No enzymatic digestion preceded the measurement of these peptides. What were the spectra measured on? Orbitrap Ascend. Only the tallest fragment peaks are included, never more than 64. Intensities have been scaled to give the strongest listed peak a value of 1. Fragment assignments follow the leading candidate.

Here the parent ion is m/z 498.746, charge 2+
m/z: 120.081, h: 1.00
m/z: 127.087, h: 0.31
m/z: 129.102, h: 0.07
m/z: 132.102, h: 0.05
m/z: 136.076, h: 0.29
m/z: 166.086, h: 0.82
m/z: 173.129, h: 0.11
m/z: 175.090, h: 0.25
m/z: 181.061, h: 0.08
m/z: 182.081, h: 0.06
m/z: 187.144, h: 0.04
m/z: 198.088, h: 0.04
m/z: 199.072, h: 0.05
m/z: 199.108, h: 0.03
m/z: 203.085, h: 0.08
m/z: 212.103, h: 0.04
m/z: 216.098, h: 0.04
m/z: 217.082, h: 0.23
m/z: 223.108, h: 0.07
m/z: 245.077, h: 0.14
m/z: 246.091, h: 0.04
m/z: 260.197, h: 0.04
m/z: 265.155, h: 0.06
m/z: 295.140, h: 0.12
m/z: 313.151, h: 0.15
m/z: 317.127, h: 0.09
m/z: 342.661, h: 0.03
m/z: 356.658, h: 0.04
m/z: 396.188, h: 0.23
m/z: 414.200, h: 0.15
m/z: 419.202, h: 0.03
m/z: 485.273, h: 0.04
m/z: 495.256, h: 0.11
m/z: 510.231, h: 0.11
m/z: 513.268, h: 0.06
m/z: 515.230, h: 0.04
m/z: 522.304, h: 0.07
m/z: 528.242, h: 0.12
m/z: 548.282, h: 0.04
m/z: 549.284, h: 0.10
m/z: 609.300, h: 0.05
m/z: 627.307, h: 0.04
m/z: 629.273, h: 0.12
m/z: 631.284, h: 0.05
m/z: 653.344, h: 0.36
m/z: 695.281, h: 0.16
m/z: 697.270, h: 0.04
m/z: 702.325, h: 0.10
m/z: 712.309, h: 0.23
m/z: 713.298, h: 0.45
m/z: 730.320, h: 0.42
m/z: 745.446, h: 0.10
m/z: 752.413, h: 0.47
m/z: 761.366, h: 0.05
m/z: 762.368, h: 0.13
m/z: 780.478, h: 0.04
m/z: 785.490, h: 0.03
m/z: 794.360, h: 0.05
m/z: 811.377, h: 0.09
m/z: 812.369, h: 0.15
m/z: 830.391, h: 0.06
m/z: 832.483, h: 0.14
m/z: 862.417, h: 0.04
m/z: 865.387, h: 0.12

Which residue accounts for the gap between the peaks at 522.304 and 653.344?
Observed 131.040, residue mass 131.040, matched to methionine (M).

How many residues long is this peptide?
Residue count: 8.

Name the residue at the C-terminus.
L/I, leucine or isoleucine.

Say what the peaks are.
* 132.10 = y1 +L
* 522.30 = y4 +RAY
* 653.34 = y5 +M
* 752.41 = y6 +V
* 245.08 = b2 +DE
* 631.28 = b5 +VMR
* 702.33 = b6 +A
* 865.39 = b7 +Y
* 342.66 = b6-H2O^2+
* 217.08 = a2
* 136.08 = immonium Y

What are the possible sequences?
DEVMRAYL, very strong, 99%
Likely co-fragmented peptide: AMNPTNTVF (2+), giving y1 166.09, b2 203.09, y2 265.16, b3 317.13, b5 515.23, b6 629.27, b7 730.32